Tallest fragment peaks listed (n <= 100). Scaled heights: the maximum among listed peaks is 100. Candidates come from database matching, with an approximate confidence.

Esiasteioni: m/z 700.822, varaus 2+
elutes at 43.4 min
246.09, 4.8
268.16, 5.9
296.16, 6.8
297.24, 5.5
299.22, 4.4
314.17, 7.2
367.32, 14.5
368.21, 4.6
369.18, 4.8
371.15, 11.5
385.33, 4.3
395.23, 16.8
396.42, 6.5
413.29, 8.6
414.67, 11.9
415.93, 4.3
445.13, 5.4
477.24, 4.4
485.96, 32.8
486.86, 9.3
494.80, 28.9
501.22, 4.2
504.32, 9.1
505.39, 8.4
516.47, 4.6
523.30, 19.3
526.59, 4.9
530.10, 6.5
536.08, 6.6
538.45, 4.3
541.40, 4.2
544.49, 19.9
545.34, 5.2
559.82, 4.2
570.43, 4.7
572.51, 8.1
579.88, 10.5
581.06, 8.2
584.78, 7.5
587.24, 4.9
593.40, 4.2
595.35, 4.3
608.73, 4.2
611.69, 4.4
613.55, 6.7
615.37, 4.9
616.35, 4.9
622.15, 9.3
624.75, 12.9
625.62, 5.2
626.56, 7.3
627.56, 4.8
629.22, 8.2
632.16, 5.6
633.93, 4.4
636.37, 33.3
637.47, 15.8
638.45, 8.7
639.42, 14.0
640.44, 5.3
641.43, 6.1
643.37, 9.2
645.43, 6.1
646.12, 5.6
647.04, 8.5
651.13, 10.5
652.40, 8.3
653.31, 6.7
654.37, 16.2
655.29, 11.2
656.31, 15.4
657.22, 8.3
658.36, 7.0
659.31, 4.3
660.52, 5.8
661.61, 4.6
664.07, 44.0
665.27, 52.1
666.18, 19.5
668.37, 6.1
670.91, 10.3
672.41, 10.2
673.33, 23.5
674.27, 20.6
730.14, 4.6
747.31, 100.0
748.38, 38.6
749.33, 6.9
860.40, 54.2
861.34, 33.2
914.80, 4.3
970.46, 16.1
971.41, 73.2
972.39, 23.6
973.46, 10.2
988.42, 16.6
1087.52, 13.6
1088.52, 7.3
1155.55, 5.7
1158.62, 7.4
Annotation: 246.09 y2; 504.32 y4; 747.31 y5; 860.40 y6; 988.42 y7; 494.80 y7(2+); 1087.52 y8; 544.49 y8(2+); 1158.62 y9; 579.88 y9(2+); 314.17 b3; 413.29 b4; 541.40 b5; 654.37 b6; 1155.55 b9; 970.46 y7-H2O; 971.41 y7-NH3; 485.96 y7-H2O(2+); 296.16 b3-H2O; 395.23 b4-H2O; 523.30 b5-H2O; 385.33 a4; 636.37 y10(2+) or b6-H2O; 748.38 y5 isotope; 861.34 y6 isotope; 972.39 y7-NH3 isotope; 1088.52 y8 isotope
Potential peptides:
- ELAVQIY[+79.9663]EEAR | 0.99
PTMs: phosphorylation on Y7; Intensity explained: 49%; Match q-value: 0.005; Order not fixed by the main ion series: E1-L2, A10-R11

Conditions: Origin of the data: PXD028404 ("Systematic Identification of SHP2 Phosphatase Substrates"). Organism: Homo sapiens. Experimental condition: strain: HEK293 SHP2 knockout; material: cells; genotype: SHP2 C459S/D425A substrate-trapping mutant; treatment: EGF; extract: global, PT66 phosphotyrosine antibody and PolyMAC enrichment. The protease here was trypsin. Fragmentation was carried out by CID, with LTQ Orbitrap Velos as the instrument. MS2 resolution: low (0.5 m/z tolerance).